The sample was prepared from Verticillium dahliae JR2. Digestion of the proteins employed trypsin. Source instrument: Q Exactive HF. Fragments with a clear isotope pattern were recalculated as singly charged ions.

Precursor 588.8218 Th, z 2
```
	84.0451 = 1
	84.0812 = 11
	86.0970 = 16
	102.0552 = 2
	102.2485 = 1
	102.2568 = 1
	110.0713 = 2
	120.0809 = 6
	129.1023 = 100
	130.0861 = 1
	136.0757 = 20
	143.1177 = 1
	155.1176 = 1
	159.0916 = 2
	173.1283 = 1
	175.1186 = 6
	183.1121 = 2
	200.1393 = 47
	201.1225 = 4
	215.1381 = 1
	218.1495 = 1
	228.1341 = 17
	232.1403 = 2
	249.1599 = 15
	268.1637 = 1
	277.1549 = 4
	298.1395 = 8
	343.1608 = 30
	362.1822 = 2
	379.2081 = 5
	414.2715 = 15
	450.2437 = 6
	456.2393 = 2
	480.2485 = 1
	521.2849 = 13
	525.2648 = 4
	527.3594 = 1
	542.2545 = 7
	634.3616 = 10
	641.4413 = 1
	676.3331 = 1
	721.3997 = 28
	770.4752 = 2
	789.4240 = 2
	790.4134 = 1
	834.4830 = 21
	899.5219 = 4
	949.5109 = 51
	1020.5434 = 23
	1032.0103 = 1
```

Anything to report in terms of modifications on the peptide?
Yes, carbamidomethylation on the N-terminus.

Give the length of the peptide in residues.
It has 11 residues.

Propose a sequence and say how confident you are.
[Carbamidomethyl]-VADLSLAAFGR
Probability correct: 85%

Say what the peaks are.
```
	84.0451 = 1 ?
	84.0812 = 11 ?
	86.0970 = 16 L/I immonium
	102.0552 = 2 ?
	102.2485 = 1 ?
	102.2568 = 1 ?
	110.0713 = 2 ?
	120.0809 = 6 F immonium
	129.1023 = 100 a1
	130.0861 = 1 ?
	136.0757 = 20 ?
	143.1177 = 1 ?
	155.1176 = 1 ?
	159.0916 = 2 ?
	173.1283 = 1 int(LS-CO)
	175.1186 = 6 y1
	183.1121 = 2 int(LS-H2O)
	200.1393 = 47 a2
	201.1225 = 4 int(LS)
	215.1381 = 1 ?
	218.1495 = 1 ?
	228.1341 = 17 b2
	232.1403 = 2 y2
	249.1599 = 15 ?
	268.1637 = 1 ?
	277.1549 = 4 ?
	298.1395 = 8 ?
	343.1608 = 30 b3
	362.1822 = 2 y3-NH3
	379.2081 = 5 y3
	414.2715 = 15 ?
	450.2437 = 6 y4
	456.2393 = 2 b4
	480.2485 = 1 ?
	521.2849 = 13 y5
	525.2648 = 4 b5-H2O
	527.3594 = 1 ?
	542.2545 = 7 ?
	634.3616 = 10 y6
	641.4413 = 1 ?
	676.3331 = 1 ?
	721.3997 = 28 y7
	770.4752 = 2 ?
	789.4240 = 2 ?
	790.4134 = 1 ?
	834.4830 = 21 y8
	899.5219 = 4 ?
	949.5109 = 51 y9
	1020.5434 = 23 y10
	1032.0103 = 1 ?
```